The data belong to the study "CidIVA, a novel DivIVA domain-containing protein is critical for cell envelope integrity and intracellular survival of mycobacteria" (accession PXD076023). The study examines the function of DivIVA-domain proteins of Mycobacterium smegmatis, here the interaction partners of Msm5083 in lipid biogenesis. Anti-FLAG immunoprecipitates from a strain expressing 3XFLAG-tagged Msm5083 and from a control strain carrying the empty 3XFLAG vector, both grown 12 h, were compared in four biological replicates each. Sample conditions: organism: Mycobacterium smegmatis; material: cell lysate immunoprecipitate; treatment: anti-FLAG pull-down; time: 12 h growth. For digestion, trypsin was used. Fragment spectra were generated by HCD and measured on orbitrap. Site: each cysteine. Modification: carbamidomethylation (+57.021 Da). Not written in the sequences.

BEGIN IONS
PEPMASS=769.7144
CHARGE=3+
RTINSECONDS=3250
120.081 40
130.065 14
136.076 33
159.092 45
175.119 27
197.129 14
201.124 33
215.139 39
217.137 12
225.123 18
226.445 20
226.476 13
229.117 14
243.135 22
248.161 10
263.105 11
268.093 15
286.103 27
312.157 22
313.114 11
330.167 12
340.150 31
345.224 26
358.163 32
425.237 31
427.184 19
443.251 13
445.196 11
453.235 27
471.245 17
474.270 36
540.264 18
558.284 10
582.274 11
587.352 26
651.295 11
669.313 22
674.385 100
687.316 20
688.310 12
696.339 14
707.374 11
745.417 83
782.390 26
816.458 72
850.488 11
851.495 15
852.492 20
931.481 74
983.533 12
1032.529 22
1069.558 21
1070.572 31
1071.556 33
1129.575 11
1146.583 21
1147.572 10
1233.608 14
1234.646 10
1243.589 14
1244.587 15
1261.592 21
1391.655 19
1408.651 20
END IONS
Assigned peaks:
120.081 Imm-F
175.119 y1
201.124 internal SI
215.139 a2
225.123 b2-H2O
229.117 internal LD
243.135 b2
263.105 internal FD
330.167 a3
340.150 b3-H2O
345.224 y3
358.163 b3
443.251 a4
445.196 internal DIES
453.235 b4-H2O
471.245 b4
474.270 y4
582.274 b5-H2O
587.352 y5
669.313 b6-H2O
674.385 y6
687.316 b6
696.339 y13-NH3++
745.417 y7
782.390 b7-H2O
816.458 y8
931.481 y9
1032.529 y10
1146.583 y11
1243.589 y12-H2O
1244.587 y12-NH3
1261.592 y12
1391.655 y13-NH3
1408.651 y13
Sequence: ELDIESIVFDNTDAASLEAVR (confidence 0.99)
Mods: none; Molecular formula: C99H159N25O38; Calculated mass: 2306.1278 Da; Mass error: -2.8 ppm; Intensity explained: 65%; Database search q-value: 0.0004; Measured neutral mass: 2306.121 Da